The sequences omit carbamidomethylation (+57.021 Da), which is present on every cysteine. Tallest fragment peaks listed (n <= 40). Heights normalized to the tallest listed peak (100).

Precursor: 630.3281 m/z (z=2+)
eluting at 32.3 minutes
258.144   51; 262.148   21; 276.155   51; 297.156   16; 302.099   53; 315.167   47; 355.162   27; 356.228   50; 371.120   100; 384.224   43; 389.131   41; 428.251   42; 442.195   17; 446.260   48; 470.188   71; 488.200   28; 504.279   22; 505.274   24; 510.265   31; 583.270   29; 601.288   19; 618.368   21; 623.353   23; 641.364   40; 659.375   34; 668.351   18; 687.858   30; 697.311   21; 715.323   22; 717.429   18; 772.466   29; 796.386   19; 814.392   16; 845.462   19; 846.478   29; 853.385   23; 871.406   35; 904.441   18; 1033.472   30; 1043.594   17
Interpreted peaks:
| m/z | ion |
|---|---|
| 276.155 | y3 +GSL |
| 446.260 | y5 +GL |
| 659.375 | y8 +GGV |
| 772.466 | y9 +L |
| 302.099 | b3 +DEG |
| 389.131 | b4 +S |
| 488.200 | b5 +V |
| 601.288 | b6 +L |
| 715.323 | b8 +GG |
| 814.392 | b9 +V |
| 871.406 | b10 +G |
| 258.144 | y3-H2O |
| 428.251 | y5-H2O |
| 641.364 | y8-H2O |
| 371.120 | b4-H2O |
| 470.188 | b5-H2O |
| 583.270 | b6-H2O |
| 697.311 | b8-H2O |
| 796.386 | b9-H2O |
| 315.167 | internal-GLGS |
Call: DEGSVLGGVGLGSL
Posterior probability: 99%
Formula: C53H90N14O21; Calculated monoisotopic mass: 1258.6405 Da; Error: +0.9 ppm; Share of listed intensity explained: 62%; Backbone bonds with an ion: 8 of 13; Neutral mass: 1258.642 Da; Order not shown by the fragments: D1-G3, G12-L14

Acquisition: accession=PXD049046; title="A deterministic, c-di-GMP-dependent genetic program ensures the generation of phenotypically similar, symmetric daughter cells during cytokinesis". The sample material stems from Myxococcus xanthus. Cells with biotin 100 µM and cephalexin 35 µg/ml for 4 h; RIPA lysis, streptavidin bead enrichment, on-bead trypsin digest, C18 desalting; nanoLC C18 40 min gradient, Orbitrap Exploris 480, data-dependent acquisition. Sample details: material: cells; treatment: biotin 100 µM and cephalexin 35 µg/ml; time: 4 h; medium: 1% CTT liquid medium; extract: streptavidin enrichment of biotinylated proteins, on-bead tryptic digest. Enzymatic digestion was performed using trypsin. Data were collected with HCD fragmentation on Orbitrap Exploris 480.